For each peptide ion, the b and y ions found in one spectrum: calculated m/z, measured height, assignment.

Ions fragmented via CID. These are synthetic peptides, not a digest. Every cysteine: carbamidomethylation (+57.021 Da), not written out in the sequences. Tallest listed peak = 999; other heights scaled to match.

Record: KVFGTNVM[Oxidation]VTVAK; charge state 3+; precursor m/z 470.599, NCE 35
147.113 60 y1
159.113 6 y3 2+
188.123 4 b3 2+
218.150 120 y2
228.171 79 b2
259.171 73 y5 2+
267.158 14 b5 2+
317.218 116 y3
324.179 160 b6 2+
332.689 360 y6 2+
373.713 621 b7 2+
375.239 254 b3
382.223 594 y7 2+
418.266 456 y4
439.244 387 y8 2+
447.231 656 b8 2+
489.768 34 y9 2+
496.765 179 b9 2+
517.334 721 y5
518.279 378 y10 2+
533.308 132 b5
547.289 144 b10 2+
591.813 396 y11 2+
596.823 134 b11 2+
632.342 273 b12 2+
641.347 115 y12 2+
647.351 559 b6
664.370 999 y6
746.420 193 b7
763.438 79 y7
877.481 15 y8
893.455 42 b8
992.523 7 b9

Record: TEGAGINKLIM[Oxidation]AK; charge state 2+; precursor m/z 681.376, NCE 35
218.150 34 y2
231.098 44 b2
288.119 67 b3
359.156 33 b4
360.228 7 y6 2+
365.185 110 y3
386.203 3 b8 2+
416.178 18 b5
417.249 14 y7 2+
442.745 5 b9 2+
473.791 9 y8 2+
478.269 107 y4
499.287 8 b10 2+
502.302 87 y9 2+
529.262 46 b6
537.821 87 y10 2+
566.331 999 y11 2+
572.805 32 b11 2+
591.353 115 y5
608.324 28 b12 2+
630.853 99 y12 2+
643.305 28 b7
719.448 76 y6
771.400 31 b8
833.491 303 y7
884.484 99 b9
946.575 61 y8
997.568 188 b10
1003.597 204 y9
1074.634 21 y10
1131.655 113 y11
1144.603 92 b11
1215.640 57 b12
1260.698 1 y12

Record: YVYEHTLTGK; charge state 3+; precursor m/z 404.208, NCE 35
147.113 8 y1
204.134 4 y2
209.637 1 y4 2+
260.160 3 y5 2+
263.139 152 b2
305.182 14 y3
328.690 44 y6 2+
346.656 15 b5 2+
393.211 32 y7 2+
397.179 3 b6 2+
418.266 10 y4
426.202 5 b3
453.721 2 b7 2+
474.743 999 y8 2+
504.245 2 b8 2+
519.314 22 y5
524.277 120 y9 2+
532.756 9 b9 2+
555.245 4 b4
656.373 24 y6
692.304 3 b5
785.415 4 y7
793.352 1 b6
906.436 1 b7
948.479 1 y8
1064.505 1 b9

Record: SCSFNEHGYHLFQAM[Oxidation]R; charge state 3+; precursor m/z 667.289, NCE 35
197.099 5 y3 2+
248.070 214 b2
261.129 25 y4 2+
322.154 24 y2
335.102 72 b3
391.205 48 y6 2+
393.191 56 y3
459.734 168 y7 2+
460.172 168 b8 2+
482.170 16 b4
521.250 203 y4
541.266 80 y8 2+
541.703 80 b9 2+
569.777 397 y9 2+
596.213 278 b5
610.233 558 b10 2+
638.306 999 y10 2+
666.775 2 b11 2+
725.256 45 b6
740.309 208 b12 2+
759.849 707 y12 2+
781.403 372 y6
804.338 96 b13 2+
862.315 156 b7
913.375 121 b15 2+
918.461 89 y7
919.336 41 b8
956.914 36 y15 2+
1081.525 22 y8
1082.400 91 b9
1138.546 53 y9
1219.458 29 b10
1275.605 5 y10
1332.543 5 b11

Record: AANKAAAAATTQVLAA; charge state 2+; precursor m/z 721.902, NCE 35
257.124 10 b3
274.176 1 y3
335.188 6 b8 2+
373.245 4 y4
385.219 44 b4
421.230 10 b10 2+
456.257 54 b5
501.303 20 y5
527.294 201 b6
535.783 39 b12 2+
585.317 82 b13 2+
598.331 256 b7
602.351 28 y6
641.859 829 b14 2+
669.368 450 b8
677.378 999 b15 2+
686.383 148 y15 2+
703.398 122 y7
740.405 45 b9
774.436 159 y8
841.453 32 b10
845.473 98 y9
916.510 88 y10
942.500 18 b11
987.547 26 y11
1058.584 14 y12
1070.559 4 b12
1169.627 41 b13
1186.679 14 y13
1282.711 43 b14
1300.722 2 y14
1353.749 3 b15

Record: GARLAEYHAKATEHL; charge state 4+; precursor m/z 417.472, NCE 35
129.066 20 b2
132.102 41 y1
143.087 4 b3 2+
199.605 1 y3 2+
199.629 1 b4 2+
233.466 1 y6 3+
235.148 33 b5 2+
250.129 15 y4 2+
257.145 3 y7 3+
269.161 32 y2
285.167 112 b3
285.648 112 y5 2+
299.669 38 b6 2+
302.831 108 y8 3+
323.835 2 b9 3+
349.695 20 y6 2+
357.186 999 y9 3+
366.533 6 b10 3+
381.201 63 b7 2+
385.214 160 y7 2+
390.212 39 b11 3+
398.203 112 y3
398.251 112 b4
400.200 31 y10 3+
423.879 3 y11 3+
423.895 3 b12 3+
449.730 103 b8 2+
453.743 400 y8 2+
466.909 9 b13 3+
469.288 188 b5
485.249 73 b9 2+
499.251 75 y4
512.595 716 b14 3+
535.275 368 y9 2+
537.286 64 y14 3+
549.296 117 b10 2+
570.288 70 y5
598.331 496 b6
599.796 335 y10 2+
635.315 72 y11 2+
635.339 72 b12 2+
691.857 22 y12 2+
698.383 20 y6
699.860 26 b13 2+
761.394 67 b7
769.420 35 y7
898.453 4 b8
906.479 4 y8
969.490 2 b9
1097.585 1 b10

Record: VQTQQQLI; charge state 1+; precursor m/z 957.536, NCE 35
329.182 6 b3
373.245 5 y3
457.241 27 b4
501.303 65 y4
585.299 144 b5
629.362 43 y5
713.358 296 b6
730.409 204 y6
826.442 999 b7
858.468 7 y7

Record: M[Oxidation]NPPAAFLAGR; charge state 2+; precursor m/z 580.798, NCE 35
175.119 11 y1
232.140 24 y2
262.086 226 b2
282.169 4 y5 2+
303.178 59 y3
317.687 4 y6 2+
353.206 9 y7 2+
359.138 47 b3
401.732 18 y8 2+
416.262 93 y4
450.259 999 y9 2+
456.191 16 b4
507.280 27 y10 2+
527.228 36 b5
563.330 223 y5
598.265 19 b6
634.367 82 y6
705.404 80 y7
745.334 28 b7
802.457 175 y8
858.418 21 b8
899.510 747 y9
929.455 17 b9
986.476 9 b10
1013.553 35 y10

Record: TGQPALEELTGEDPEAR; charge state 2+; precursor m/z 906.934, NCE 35
287.135 15 b3
375.199 6 y3
384.188 8 b4
455.225 44 b5
472.251 569 y4
494.241 10 y9 2+
568.309 109 b6
587.278 298 y5
623.283 7 y11 2+
697.352 99 b7
715.344 12 y13 2+
716.321 129 y6
763.870 999 y14 2+
773.342 623 y7
826.394 103 b8
827.900 88 y15 2+
856.410 19 y16 2+
874.390 463 y8
939.478 193 b9
987.474 203 y9
1040.526 210 b10
1097.547 38 b11
1116.517 274 y10
1226.590 189 b12
1245.559 292 y11
1341.617 267 b13
1358.643 101 y12
1429.681 29 y13
1438.670 5 b14
1526.733 258 y14
1567.712 21 b15
1638.749 28 b16
1654.792 1 y15

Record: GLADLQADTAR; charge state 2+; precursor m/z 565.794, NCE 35
171.113 67 b2
175.119 28 y1
242.150 110 b3
246.156 65 y2
267.138 1 y5 2+
331.167 6 y6 2+
347.204 176 y3
357.177 172 b4
387.709 61 y7 2+
445.222 18 y8 2+
462.231 400 y4
470.261 497 b5
480.741 403 y9 2+
533.268 882 y5
537.283 30 y10 2+
598.320 286 b6
661.326 999 y6
669.357 218 b7
774.410 353 y7
784.384 114 b8
885.431 63 b9
889.437 405 y8
956.468 59 b10
960.474 315 y9